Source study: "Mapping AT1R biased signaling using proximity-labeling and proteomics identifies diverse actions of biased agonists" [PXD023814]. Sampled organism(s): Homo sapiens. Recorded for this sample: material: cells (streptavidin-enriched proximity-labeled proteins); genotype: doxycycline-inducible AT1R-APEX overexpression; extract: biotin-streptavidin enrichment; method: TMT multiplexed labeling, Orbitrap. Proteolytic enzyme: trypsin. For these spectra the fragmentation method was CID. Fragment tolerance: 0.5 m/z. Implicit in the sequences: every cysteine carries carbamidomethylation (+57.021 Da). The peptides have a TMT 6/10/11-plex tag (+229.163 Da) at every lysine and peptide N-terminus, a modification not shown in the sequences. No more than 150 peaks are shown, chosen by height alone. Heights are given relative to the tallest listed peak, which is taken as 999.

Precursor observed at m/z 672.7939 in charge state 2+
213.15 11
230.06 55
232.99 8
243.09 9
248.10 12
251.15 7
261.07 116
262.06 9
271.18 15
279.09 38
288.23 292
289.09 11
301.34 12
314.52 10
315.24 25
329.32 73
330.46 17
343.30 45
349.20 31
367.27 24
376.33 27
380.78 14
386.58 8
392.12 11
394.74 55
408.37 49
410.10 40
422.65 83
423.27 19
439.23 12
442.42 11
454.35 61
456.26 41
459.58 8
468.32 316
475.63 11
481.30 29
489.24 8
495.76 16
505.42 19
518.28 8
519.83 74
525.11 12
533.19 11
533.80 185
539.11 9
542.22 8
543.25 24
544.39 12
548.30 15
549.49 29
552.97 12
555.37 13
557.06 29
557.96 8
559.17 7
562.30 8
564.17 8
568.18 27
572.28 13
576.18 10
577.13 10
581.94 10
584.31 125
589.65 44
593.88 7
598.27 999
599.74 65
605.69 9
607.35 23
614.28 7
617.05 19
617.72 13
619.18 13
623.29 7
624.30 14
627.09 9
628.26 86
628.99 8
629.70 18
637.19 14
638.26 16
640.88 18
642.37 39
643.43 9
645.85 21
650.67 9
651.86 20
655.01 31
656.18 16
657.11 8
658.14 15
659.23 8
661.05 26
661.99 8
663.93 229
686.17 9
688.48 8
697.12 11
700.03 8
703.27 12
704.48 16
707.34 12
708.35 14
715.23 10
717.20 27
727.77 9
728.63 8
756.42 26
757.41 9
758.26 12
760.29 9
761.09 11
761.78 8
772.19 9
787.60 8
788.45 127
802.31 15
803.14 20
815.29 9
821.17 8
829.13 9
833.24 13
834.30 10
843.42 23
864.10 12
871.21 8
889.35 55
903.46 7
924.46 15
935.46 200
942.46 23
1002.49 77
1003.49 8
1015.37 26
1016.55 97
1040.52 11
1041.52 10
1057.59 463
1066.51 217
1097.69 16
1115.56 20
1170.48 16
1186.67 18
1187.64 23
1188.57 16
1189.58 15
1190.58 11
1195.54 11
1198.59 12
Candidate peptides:
1. HNFCFMEM - secure
Mods: only the fixed ones; Molecular formula: C56[13C]4H86N13[15N]O15S3; Calculated monoisotopic mass: 1343.5664 Da; Intensity explained: 44%; Backbone bonds with an ion: 7 of 7; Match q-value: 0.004; Neutral mass: 1343.573 Da
Annotated peaks:
y2: 279.09
y3: 410.10
y5: 717.20
b1: 367.27
b2: 481.30
b3: 628.26
b4: 788.45
b5: 935.46
b5^2+: 468.32
b6: 1066.51
b6^2+: 533.80
b7^2+: 598.27
y2-H2O: 261.07
precursor-H2O^2+: 663.93